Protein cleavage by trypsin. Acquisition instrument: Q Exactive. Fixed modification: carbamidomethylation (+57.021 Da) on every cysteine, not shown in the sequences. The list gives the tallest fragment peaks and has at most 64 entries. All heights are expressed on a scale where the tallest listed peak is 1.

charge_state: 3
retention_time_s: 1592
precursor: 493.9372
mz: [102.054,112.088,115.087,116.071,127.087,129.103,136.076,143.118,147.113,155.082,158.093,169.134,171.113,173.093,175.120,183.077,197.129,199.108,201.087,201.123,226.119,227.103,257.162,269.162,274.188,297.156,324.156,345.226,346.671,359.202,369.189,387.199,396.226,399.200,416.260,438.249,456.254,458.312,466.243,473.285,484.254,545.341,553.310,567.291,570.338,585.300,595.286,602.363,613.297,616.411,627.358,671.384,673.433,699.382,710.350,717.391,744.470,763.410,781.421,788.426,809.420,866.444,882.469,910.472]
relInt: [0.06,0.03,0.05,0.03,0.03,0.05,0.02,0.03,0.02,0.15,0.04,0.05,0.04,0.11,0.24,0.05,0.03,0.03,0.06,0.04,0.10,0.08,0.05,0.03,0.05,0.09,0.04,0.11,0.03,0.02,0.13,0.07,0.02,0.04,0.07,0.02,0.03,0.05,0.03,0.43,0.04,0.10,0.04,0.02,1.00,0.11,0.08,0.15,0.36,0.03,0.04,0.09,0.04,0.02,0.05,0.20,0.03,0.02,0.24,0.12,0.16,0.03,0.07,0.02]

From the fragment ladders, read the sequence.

In neutral form, the 3+ precursor at m/z 493.9372 has a mass of 1478.790 Da.

Take water plus a proton (19.018) as the start and read the y series from the C-terminus:
y1 175.120: +156.102 = R
y2 274.188: +99.068 = V
y3 345.226: +71.038 = A
y4 416.260: +71.034 = A
y5 473.285: +57.025 = G
y6 570.338: +97.053 = P
y7 671.384: +101.046 = T
The gap from the last y ion to the whole peptide (MH+) is 808.41, which corresponds to an unread stretch

b ladder, read from the N-terminal end, beginning with a proton (1.007):
b? 387.199: +386.192 = an unread stretch
b? 484.254: +97.055 = P
b? 613.297: +129.043 = E
b? 710.350: +97.053 = P
b? 809.420: +99.070 = V
b? 910.472: +101.052 = T

Together the steps give [386.192 Da]PEPVTPGAAVR, with each open stretch written as its mass.

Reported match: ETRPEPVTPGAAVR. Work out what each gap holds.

ETR accounts for the 386.192 gap (calc. 386.191).
Whole peptide: calculated 1478.784 Da, measured 1478.790.

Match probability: 99%
Fragment matches: 102.05 is a1, 112.09 is imm(R-NH3), 127.09 is internal-PG-CO, 143.12 is internal-AV-CO, 155.08 is internal-PG, 158.09 is y1-NH3, 169.13 is internal-PV-CO, 171.11 is internal-AV, 175.12 is y1, 197.13 is internal-PV, 199.11 is internal-TP, 201.12 is internal-VT, 226.12 is internal-PGA, 227.10 is internal-PE, 257.16 is y2-NH3, 274.19 is y2, 297.16 is internal-PGAA, 324.16 is internal-PEP, 345.23 is y3, 346.67 is b6-H2O^2, 359.20 is a3, 369.19 is b3-H2O, 387.20 is b3, 396.23 is internal-PGAAV, 416.26 is y4, 456.25 is y5-NH3, 466.24 is b4-H2O, 473.29 is y5, 484.25 is b4, 553.31 is y6-NH3, 570.34 is y6, 585.30 is a5, 595.29 is b5-H2O, 613.30 is b5, 671.38 is y7, 710.35 is b6, 781.42 is a7, 809.42 is b7, 882.47 is a8, 910.47 is b8